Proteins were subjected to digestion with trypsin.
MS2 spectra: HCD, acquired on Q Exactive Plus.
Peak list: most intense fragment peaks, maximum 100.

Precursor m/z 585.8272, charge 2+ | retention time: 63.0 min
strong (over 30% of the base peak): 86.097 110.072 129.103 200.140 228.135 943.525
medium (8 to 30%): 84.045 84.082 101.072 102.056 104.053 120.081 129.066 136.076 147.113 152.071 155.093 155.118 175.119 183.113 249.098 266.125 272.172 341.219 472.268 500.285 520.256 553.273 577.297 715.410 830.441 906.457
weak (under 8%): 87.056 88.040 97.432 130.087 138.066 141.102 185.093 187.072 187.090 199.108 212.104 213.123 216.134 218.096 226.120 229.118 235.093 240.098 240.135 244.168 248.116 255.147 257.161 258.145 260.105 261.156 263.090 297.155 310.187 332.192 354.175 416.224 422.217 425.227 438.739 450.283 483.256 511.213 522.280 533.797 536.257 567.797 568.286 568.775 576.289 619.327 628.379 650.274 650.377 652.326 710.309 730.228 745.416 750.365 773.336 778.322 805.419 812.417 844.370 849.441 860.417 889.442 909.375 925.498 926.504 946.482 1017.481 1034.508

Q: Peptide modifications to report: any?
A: No, none to report.

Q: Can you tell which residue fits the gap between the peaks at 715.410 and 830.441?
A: Observed 115.031, residue mass 115.027, matched to aspartate (D).

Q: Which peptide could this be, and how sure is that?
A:
#1 NILDSKPAANK (very high)

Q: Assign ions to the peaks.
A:
- 84.082: K-NH3 immonium
- 86.097: L/I immonium
- 87.056: a1
- 88.040: D immonium
- 129.103: y1-H2O
- 130.087: y1-NH3
- 147.113: y1
- 200.140: a2
- 228.135: b2
- 240.135: PAA internal
- 261.156: y2
- 332.192: y3
- 341.219: b3
- 472.268: y9²⁺
- 483.256: y5-NH3
- 500.285: y5
- 628.379: y6
- 715.410: y7
- 830.441: y8
- 926.504: y9-NH3
- 943.525: y9

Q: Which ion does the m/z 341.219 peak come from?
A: The signal at m/z 341.219 is annotated b3: the first 3 residues (NIL), charge 1+.

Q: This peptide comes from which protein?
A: Coronin-1C (Coro1c, Q9WUM4), residues 408 to 418.